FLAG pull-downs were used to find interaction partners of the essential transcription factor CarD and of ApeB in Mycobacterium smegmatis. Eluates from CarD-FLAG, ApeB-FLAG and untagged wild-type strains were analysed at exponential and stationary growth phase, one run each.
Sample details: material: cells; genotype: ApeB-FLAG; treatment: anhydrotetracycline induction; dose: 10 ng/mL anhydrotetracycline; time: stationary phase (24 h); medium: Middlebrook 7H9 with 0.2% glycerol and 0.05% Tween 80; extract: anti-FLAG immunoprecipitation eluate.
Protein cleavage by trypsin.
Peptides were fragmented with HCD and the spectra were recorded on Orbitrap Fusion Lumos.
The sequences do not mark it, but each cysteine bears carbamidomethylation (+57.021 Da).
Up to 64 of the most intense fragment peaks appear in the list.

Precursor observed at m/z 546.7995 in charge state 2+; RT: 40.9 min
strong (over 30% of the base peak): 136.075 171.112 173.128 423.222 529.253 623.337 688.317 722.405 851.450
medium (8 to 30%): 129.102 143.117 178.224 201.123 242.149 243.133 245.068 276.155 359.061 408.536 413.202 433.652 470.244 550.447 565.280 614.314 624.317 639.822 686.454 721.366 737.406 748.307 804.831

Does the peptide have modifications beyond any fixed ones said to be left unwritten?
No, none to report.

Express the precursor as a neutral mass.
It is 1091.584 Da, since (m/z − 1.00728) × 2 gives that value.

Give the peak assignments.
y2 +EK 276.155, y3 +F 423.222, y5 +TV 623.337, y6 +V 722.405, y7 +E 851.450, b3 +AGI 242.149, y1-H2O 129.102

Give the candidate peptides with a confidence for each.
{"AGIEVTVFEK": "very high, 99%"}

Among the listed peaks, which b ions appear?
b3.

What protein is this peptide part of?
RemO protein (MSMEG_4962, A0R226), residues 26 to 35.

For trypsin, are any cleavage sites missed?
Missed sites: 0.